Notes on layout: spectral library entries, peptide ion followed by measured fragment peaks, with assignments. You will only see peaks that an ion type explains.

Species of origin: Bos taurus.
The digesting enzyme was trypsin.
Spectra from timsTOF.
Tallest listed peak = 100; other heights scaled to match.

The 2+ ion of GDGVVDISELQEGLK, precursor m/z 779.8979
258.105 ... 3 [int(QE)]
311.132 ... 3 [b4-18]
317.214 ... 5 [y3]
329.144 ... 30 [b4]
400.218 ... 10 [y7-17(2+)]
428.211 ... 8 [b5]
446.259 ... 7 [y4]
515.242 ... 4 [a6]
543.240 ... 8 [b6]
557.287 ... 4 [y5-17]
574.318 ... 23 [y5]
615.833 ... 5 [y11(2+)]
616.331 ... 6 [y11(2+) 13C]
628.330 ... 12 [a7]
656.316 ... 28 [b7]
685.370 ... 3 [y13-17(2+)]
687.396 ... 21 [y6]
725.335 ... 3 [b8-18]
798.435 ... 4 [y7-18]
816.442 ... 35 [y7]
872.387 ... 4 [b9]
903.471 ... 100 [y8]
957.484 ... 3 [a10]
985.479 ... 5 [b10]
1016.562 ... 37 [y9]
1114.547 ... 4 [y10-17]
1131.583 ... 90 [y10]
1230.655 ... 31 [y11]
1558.787 ... 26 [precursor]
Estimated probability: 0.99

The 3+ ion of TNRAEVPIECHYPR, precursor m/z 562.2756
255.147 ... 3 [y2-17]
272.170 ... 4 [y2]
327.169 ... 5 [b6-18(2+)]
338.149 ... 6 [y5(2+)]
340.185 ... 4 [int(PIE)]
370.116 ... 5 [int(ECH)]
376.185 ... 4 [b7-17(2+)]
384.698 ... 10 [b7(2+)]
418.202 ... 3 [y3-17]
426.211 ... 7 [b4-17]
435.236 ... 10 [y3]
441.243 ... 9 [b8(2+)]
443.231 ... 4 [b4]
471.229 ... 3 [int(NRAE)]
498.734 ... 3 [y8-18(2+)]
505.758 ... 4 [b9(2+)]
507.740 ... 10 [y8(2+)]
557.281 ... 3 [b10(2+)]
572.282 ... 49 [b5]
617.296 ... 5 [b11-17(2+)]
643.349 ... 31 [a6]
658.275 ... 7 [y5-17]
671.343 ... 97 [b6]
675.294 ... 43 [y5]
726.841 ... 4 [y12-17(2+)]
786.332 ... 8 [y6-18]
804.339 ... 94 [y6]
881.478 ... 13 [b8]
900.394 ... 3 [y7-17]
917.427 ... 29 [y7]
997.450 ... 6 [y8-17]
1010.508 ... 4 [b9]
1014.479 ... 29 [y8]
1113.519 ... 4 [b10]
1684.809 ... 100 [precursor]
Estimated probability: 0.99